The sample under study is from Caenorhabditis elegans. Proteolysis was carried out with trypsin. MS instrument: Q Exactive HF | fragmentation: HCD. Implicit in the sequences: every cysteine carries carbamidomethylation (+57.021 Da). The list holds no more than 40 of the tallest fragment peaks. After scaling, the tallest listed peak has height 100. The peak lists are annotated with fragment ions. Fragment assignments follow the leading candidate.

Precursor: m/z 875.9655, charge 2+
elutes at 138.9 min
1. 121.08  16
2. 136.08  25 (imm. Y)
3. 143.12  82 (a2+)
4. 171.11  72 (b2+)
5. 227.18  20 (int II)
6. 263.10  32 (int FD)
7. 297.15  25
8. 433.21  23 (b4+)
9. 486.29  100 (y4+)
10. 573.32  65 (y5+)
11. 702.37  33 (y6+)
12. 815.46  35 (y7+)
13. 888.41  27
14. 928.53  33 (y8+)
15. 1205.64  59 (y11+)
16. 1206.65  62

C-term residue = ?
Lysine, written K.

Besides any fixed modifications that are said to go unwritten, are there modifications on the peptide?
No reportable modification.

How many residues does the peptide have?
The peptide has 16 residues.

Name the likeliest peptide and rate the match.
AVFDLGGYIIESPLEK (prob. 99%)

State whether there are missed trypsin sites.
Zero.

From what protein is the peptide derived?
Acyl-CoA dehydrogenase family member 9, mitochondrial (acdh-13, H2KYN3), residues 600 to 615.

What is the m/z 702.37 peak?
m/z 702.37 is due to y6+, that is, the last 6 residues (ESPLEK), charge 1+.

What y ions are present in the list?
y4, y5, y6, y7, y8 and y11.